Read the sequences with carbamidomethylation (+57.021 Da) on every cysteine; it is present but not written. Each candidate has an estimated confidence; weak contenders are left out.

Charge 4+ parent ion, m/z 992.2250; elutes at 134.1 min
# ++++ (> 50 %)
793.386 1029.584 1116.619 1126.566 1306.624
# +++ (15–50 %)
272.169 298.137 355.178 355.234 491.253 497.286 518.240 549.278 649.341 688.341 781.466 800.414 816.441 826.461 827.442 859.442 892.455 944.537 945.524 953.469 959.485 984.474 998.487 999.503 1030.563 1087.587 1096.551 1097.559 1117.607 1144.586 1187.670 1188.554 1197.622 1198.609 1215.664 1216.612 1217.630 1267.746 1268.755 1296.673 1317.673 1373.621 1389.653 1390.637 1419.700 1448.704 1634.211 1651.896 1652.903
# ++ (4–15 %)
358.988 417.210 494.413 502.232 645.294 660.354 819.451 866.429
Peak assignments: 272.17 -> y2 +PR, 781.47 -> y7, 944.54 -> y8 +Y, 1267.75 -> y11 +PLI, 1651.90 -> y15, 826.46 -> y15²⁺, 497.29 -> b4, 998.49 -> b9, 1097.56 -> b10 +V, 549.28 -> b10²⁺, 1317.67 -> b12 +YG, 1448.70 -> b13 +M, 298.14 -> PEA internal, 1268.76 -> y11 isotope, 1652.90 -> y15 isotope
Proposed peptide: HLVFPSTSEVYGMCADEEFDPEASPLIYGPINKPR
How sure: high
Modified residues: only the fixed ones | Monoisotopic mass: 3964.8652 Da | Cleavages seen: 10 of 34 | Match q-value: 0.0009 | Observed mass: 3964.871 Da | Order taken from the database: H1-F4, P5-E9, Y11-G12, C14-D20, P21-S24, P25-I27, G29-K33, P34-R35

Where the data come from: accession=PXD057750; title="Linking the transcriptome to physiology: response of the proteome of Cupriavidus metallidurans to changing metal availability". The biological material was derived from Cupriavidus metallidurans CH34. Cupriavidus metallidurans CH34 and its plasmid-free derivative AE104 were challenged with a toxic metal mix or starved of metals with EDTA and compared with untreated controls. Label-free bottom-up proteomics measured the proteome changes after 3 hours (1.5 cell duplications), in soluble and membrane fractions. Proteolysis was carried out with trypsin. Precursors were fragmented using HCD; instrument: Orbitrap Exploris 480.